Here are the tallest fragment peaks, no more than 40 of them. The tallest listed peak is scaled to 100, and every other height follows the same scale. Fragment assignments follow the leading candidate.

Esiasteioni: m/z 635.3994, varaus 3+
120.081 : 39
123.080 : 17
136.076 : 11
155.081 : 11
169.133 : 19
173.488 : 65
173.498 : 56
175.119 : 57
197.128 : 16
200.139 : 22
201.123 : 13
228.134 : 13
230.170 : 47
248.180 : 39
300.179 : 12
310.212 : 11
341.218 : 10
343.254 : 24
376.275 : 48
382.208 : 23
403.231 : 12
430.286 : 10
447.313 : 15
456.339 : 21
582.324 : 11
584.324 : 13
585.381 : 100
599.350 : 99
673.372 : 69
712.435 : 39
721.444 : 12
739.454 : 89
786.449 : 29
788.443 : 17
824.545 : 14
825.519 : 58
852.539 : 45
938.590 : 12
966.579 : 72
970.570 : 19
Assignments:
175.119 y1
403.231 y3
599.350 y5
300.179 y5^2
712.435 y6
825.519 y7
343.254 b1
456.339 b2
585.381 b3
739.454 b5
852.539 b6
966.579 b7
582.324 y5-NH3
721.444 b5-H2O
824.545 a6
938.590 a7
155.081 PG internal
169.133 PV-CO internal
197.128 PV internal
200.139 LN-CO internal
228.134 LN internal
310.212 IPV internal
341.218 LNI internal
382.208 PGLN internal
230.170 tag ion
ID: [+229.1629]-ILEPGLNILIPVLDR (0.99)
PTMs: a TMT 6/10/11-plex tag on the N-terminus | Chemical formula: C86[13C]4H155N20[15N]O23 | Calculated mass: 1903.1709 Da | Explained intensity: 65% | Protein: Stomatin-like protein 2, mitochondrial (STOML2, A0A8D1LTP0) | Neutral mass: 1903.176 Da | Order taken from the database: P4-G5, P11-V12, L13-D14

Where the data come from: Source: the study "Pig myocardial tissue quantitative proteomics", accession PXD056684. Source organism: Sus scrofa domesticus. The sample: strain: Large White; material: myocardial tissue. Protein digestion was performed with trypsin. How were the spectra acquired? On Orbitrap Fusion, using HCD.